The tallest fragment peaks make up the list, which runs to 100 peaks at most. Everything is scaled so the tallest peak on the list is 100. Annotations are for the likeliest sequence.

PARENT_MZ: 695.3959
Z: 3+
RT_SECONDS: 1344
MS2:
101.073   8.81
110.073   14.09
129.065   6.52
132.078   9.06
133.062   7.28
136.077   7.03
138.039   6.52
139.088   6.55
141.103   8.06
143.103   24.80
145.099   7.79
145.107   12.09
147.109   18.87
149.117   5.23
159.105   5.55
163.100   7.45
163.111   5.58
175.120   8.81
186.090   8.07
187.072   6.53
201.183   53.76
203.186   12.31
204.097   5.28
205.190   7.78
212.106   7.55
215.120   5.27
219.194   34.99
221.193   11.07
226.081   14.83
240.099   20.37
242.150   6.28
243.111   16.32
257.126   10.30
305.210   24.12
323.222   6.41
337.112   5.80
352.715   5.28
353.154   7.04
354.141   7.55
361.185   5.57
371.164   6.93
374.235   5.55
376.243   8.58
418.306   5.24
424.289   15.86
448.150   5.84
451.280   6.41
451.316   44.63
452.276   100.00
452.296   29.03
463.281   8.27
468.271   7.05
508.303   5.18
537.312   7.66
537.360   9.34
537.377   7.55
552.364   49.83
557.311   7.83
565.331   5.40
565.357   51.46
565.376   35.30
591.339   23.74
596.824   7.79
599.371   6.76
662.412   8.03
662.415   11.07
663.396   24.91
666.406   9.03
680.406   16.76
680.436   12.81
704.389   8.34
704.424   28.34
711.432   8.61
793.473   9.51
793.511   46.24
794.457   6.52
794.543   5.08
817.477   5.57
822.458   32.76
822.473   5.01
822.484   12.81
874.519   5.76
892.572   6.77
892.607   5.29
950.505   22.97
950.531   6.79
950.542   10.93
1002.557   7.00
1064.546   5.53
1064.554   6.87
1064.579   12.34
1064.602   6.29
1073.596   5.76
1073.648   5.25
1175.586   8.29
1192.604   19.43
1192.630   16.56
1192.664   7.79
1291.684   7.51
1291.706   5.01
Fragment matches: 451.316 = y1 +K[iTRAQ8plex] | 552.364 = y2 +T | 680.436 = y3 +Q | 793.511 = y4 +L | 892.572 = y5 +V | 452.276 = b1 +[iTRAQ8plex]-F | 565.357 = b2 +L | 822.473 = b4 +EQ | 950.531 = b5 +Q | 1064.579 = b6 +N | 1192.630 = b7 +Q | 1291.706 = b8 +V | 662.415 = y3-H2O | 663.396 = y3-NH3 | 1175.586 = b7-NH3 | 424.289 = a1 | 537.377 = a2 | 666.406 = a3 | 101.073 = imm Q
Possible peptides:
#1 [iTRAQ8plex]-FLEQQNQVLQTK[iTRAQ8plex] (high)
Monoisotopic mass: 2083.1887 Da | Error: -10.9 ppm | Share of listed intensity explained: 33% | Bond coverage: 10 of 11 | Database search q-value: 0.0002

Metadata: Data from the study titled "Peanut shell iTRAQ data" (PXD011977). Derived from Arachis hypogaea. The sample: run type: fraction series; material: shell; extract: high-pH reversed-phase peptide fraction; itraq channels: mixed treatment conditions. Proteolysis was carried out with trypsin. The mass spectrometer was TripleTOF 5600.